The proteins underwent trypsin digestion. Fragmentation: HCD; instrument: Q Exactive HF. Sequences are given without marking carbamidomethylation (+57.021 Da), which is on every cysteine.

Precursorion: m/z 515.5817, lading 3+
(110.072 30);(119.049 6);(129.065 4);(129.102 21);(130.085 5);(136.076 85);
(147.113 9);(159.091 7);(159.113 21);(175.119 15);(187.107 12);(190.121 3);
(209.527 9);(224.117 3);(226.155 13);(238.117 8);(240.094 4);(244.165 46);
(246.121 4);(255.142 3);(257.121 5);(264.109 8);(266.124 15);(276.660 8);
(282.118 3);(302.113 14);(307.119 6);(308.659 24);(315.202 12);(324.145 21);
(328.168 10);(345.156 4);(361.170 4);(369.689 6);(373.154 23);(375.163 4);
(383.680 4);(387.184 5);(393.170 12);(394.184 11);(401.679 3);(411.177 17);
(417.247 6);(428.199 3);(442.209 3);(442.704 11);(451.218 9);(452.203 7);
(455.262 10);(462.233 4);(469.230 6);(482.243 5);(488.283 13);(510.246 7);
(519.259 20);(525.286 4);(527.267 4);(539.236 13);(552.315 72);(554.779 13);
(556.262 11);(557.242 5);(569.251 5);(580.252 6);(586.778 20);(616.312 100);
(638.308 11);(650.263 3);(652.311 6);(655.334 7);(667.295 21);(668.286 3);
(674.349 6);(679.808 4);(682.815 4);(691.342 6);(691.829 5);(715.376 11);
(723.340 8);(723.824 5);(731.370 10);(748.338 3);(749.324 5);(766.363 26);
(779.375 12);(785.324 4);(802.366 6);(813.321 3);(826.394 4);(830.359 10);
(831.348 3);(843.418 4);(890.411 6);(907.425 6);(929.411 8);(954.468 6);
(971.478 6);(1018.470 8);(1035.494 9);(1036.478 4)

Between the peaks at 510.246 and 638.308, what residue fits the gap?
Difference 128.062, in line with glutamine (Q) (residue mass 128.059).

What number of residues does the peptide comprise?
Length: 13 residues.

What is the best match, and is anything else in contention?
VSWHQQYPGM[+15.9949]APK (secure)

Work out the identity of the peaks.
616.312,y6+
136.076,immonium Y
552.315,y6-CH4SO+
244.165,y2+
110.072,immonium H
766.363,b6+
308.659,y6++
373.154,int(PGM[+15.9949]A)
129.102,y1-H2O+
159.113,a2+
324.145,int(WH)
519.259,y5+
586.778,y10++
411.177,int(SWH)
266.124,int(HQ)
554.779,y10-CH4SO++
539.236,int(SWHQ)
226.155,y2-H2O+
315.202,y3+
187.107,b2+
779.375,y7+
638.308,b5+
394.184,int(HQQ)
715.376,y7-CH4SO+
455.262,y5-CH4SO+
1035.494,y9+
147.113,y1+
276.660,y6-CH4SO++
1018.470,y9-NH3+
723.340,y12++
510.246,b4+
159.091,immonium W
452.203,int(WHQ)
907.425,y8+
890.411,y8-NH3+
557.242,int(HQQY)
130.085,y1-NH3+
462.233,y4+

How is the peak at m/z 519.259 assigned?
That's y5+ at m/z 519.259, in other words the last 5 residues (GMAPK), charge 1+.

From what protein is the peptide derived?
Ig-like domain-containing protein (A0A452QM74, Ursus americanus), residues 54 to 66 (not unique: other genes encoding it, 13).

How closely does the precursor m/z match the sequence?
Referenced to the computed m/z of 515.5820, the error is -0.6 ppm.